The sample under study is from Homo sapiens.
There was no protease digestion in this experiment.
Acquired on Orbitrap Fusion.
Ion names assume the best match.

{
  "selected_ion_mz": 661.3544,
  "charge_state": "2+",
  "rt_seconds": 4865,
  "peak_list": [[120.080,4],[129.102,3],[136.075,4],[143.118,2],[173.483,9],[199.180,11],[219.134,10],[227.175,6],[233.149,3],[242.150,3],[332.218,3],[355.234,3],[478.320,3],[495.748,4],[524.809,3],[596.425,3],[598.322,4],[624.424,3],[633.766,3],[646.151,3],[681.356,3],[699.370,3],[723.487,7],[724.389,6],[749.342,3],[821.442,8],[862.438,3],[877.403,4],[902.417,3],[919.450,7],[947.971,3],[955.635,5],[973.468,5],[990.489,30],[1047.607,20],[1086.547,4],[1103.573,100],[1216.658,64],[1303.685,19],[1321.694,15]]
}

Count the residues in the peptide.
12 amino acid residues.

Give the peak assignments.
y2 +LS 219.134; y3 +L 332.218; y7 724.389; b2 +IL 227.175; b3 +Q 355.234; b5 +NE 598.322; b6 +T 699.370; b7 +Y 862.438; b8 +G 919.450; b9 +A 990.489; b10 +L 1103.573; b11 +L 1216.658; b6-H2O 681.356; b8-NH3 902.417; b9-NH3 973.468; b10-NH3 1086.547; a2 199.180; p 1321.694; LQ internal 242.150; imm Y 136.075

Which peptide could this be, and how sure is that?
ILQNETYGALLS (0.99)

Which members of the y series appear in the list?
y2, y3 and y7.

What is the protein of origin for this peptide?
Arf-GAP with SH3 domain, ANK repeat and PH domain-containing protein 2 (ASAP2, O43150), residues 757 to 768.

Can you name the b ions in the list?
b2, b3, b5, b6, b7, b8, b9, b10 and b11.